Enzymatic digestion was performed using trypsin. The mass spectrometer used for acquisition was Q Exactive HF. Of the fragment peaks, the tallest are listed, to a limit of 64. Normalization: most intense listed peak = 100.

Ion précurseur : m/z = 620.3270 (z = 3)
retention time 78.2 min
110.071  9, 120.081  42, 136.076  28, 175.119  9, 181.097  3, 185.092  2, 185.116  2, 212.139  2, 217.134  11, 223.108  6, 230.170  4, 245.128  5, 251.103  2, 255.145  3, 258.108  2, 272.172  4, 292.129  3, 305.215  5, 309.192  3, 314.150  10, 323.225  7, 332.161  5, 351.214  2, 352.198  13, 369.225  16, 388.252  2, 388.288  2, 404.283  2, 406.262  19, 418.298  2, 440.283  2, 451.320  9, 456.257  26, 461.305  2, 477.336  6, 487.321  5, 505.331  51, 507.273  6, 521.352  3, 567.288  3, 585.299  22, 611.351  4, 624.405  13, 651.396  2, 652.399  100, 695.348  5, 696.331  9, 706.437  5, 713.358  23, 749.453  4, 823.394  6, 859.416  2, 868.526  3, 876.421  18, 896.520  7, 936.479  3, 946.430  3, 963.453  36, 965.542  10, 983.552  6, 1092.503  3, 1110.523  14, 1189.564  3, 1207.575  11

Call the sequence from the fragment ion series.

Precursor m/z 620.3270, charge 3+, neutral mass 1857.959 Da.

With water plus a proton (19.018) as the starting point, the y ladder from the C-terminus reads:
y1 175.119: +156.101 = R
y2 272.172: +97.053 = P
y3 369.225: +97.053 = P
y4 456.257: +87.032 = S
y5 585.299: +129.042 = E
y6 713.358: +128.059 = Q
y7 876.421: +163.063 = Y
y8 963.453: +87.032 = S
y9 1110.523: +147.070 = F
y10 1207.575: +97.052 = P
Intact peptide (MH+) less the final y ion: 651.39 = a gap, not read here

b ions: N-terminus first, starting mass one proton (1.007):
b1 406.262: +405.255 = T with the terminal +304.21
b2 505.331: +99.069 = V
b3 652.399: +147.068 = F
b4 749.453: +97.054 = P
b5 896.520: +147.067 = F
b6 983.552: +87.032 = S

The match is [+304.2071]-TVFPFSYQESPPR (calculated mass 1857.959 Da).

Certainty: 99%
Labelled peaks:
175.119  y1
272.172  y2
369.225  y3
185.116  y3^2+
456.257  y4
585.299  y5
713.358  y6
876.421  y7
963.453  y8
1110.523  y9
1207.575  y10
406.262  b1
505.331  b2
652.399  b3
749.453  b4
896.520  b5
983.552  b6
255.145  y2-17
351.214  y3-18
352.198  y3-17
567.288  y5-18
695.348  y6-18
696.331  y6-17
946.430  y8-17
1092.503  y9-18
1189.564  y10-18
487.321  b2-18
965.542  b6-18
477.336  a2
624.405  a3
868.526  a5
185.092  SP internal
217.134  FP-28 internal
223.108  SY-28 internal
245.128  FP internal
251.103  SY internal
258.108  QE internal
292.129  YQ internal
314.150  PFS-18 internal
332.161  PFS internal
120.081  immonium F
136.076  immonium Y
305.215  whole tag